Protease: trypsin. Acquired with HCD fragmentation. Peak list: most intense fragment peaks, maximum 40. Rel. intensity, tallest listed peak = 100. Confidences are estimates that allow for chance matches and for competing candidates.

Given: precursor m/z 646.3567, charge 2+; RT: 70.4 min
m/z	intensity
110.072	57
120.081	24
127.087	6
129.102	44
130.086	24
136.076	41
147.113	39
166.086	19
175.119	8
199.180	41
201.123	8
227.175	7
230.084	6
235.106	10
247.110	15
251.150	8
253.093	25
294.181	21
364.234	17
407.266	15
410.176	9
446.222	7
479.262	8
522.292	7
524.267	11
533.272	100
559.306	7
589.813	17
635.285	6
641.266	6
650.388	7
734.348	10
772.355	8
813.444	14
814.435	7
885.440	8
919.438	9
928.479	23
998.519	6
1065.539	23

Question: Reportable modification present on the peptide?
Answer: Modifications to report: none.

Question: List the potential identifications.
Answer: IIHDYKDIFK, almost certain, 99%

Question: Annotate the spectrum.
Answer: 147.113 is y1 | 294.181 is y2 | 407.266 is y3 | 522.292 is y4 | 650.388 is y5 | 813.444 is y6 | 928.479 is y7 | 1065.539 is y8 | 533.272 is y8^2+ | 589.813 is y9^2+ | 227.175 is b2 | 364.234 is b3 | 479.262 is b4 | 885.440 is b7 | 998.519 is b8 | 129.102 is y1-H2O | 130.086 is y1-NH3 | 524.267 is y8-H2O^2+ | 199.180 is a2 | 251.150 is int. IH | 253.093 is int. HD | 110.072 is imm. H | 120.081 is imm. F | 136.076 is imm. Y

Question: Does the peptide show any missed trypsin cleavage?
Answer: 1 missed: after K6.

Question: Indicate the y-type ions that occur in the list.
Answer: y1, y2, y3, y4, y5, y6, y7, y8 and y9.

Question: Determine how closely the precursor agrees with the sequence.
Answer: theoretical_mz=646.3559; error=+1.3 ppm.